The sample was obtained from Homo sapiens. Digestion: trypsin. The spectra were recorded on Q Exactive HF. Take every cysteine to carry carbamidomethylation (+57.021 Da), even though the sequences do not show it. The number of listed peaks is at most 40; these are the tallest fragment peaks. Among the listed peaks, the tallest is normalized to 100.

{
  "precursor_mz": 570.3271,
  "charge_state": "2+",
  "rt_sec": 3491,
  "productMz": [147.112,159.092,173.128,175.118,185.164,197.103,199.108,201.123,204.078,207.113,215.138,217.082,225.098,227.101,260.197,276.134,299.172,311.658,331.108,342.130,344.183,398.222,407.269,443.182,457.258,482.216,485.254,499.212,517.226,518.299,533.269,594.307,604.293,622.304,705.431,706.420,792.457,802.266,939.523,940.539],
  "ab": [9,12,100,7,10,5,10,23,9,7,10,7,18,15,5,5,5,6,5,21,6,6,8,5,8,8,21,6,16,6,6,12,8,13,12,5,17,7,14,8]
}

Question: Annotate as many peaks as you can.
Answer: 147.112 = y1+ +K, 260.197 = y2+ +I, 407.269 = y3+ +F, 705.431 = y6+ +GIQ, 792.457 = y7+ +S, 939.523 = y8+ +F, 201.123 = b2+ +SI, 518.299 = y4-NH3+, 173.128 = a2+, 276.134 = int(QF), 299.172 = int(GIQ)

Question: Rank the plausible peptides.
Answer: SIFSGIQFIK, very strong

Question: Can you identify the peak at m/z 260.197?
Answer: m/z 260.197, ion y2+, the last 2 residues (IK), charge 1+.